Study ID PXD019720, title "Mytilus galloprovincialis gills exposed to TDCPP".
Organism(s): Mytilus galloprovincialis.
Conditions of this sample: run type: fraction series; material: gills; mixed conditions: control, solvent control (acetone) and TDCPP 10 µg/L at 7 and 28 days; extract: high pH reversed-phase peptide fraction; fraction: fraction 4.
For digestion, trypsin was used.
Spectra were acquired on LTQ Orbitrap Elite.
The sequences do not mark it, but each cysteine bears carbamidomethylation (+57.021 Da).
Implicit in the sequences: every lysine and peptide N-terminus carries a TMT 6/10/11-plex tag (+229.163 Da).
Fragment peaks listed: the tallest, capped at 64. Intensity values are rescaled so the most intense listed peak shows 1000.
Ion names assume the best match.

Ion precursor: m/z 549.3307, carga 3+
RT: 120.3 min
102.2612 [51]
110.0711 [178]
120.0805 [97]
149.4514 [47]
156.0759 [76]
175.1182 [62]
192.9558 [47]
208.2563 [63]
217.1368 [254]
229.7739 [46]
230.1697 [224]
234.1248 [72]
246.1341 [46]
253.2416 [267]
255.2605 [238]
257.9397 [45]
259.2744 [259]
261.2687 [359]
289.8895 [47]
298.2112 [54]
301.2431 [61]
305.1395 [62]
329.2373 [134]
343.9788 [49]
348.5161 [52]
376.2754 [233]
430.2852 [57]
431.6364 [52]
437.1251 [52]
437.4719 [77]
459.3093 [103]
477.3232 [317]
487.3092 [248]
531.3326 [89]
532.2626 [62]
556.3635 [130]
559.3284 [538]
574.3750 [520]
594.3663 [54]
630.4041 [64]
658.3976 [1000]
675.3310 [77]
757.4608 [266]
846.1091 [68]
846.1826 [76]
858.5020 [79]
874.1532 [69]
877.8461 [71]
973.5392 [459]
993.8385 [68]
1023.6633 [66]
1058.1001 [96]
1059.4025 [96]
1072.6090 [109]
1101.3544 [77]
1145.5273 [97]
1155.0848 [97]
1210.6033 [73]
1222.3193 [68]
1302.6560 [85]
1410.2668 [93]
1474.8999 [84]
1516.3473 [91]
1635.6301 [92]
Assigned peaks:
230.1697 cleaved tag
301.2431 a1
329.2373 b1
376.2754 y1
430.2852 b2
459.3093 y2-H2O
477.3232 y2
531.3326 a3
556.3635 y3-H2O
559.3284 b3
574.3750 y3
630.4041 a4
658.3976 b4
757.4608 b5
973.5392 b7
1072.6090 b8
Interpretation: VTEVVTDVPTK
Estimated probability: 0.99
Molecular formula: C68[13C]8H130N14[15N]2O23
Calculated mass: 1644.9704 Da
Backbone bonds with an ion: 9 of 10
Observed mass: 1644.970 Da
Stretches of unproven order: T6-D7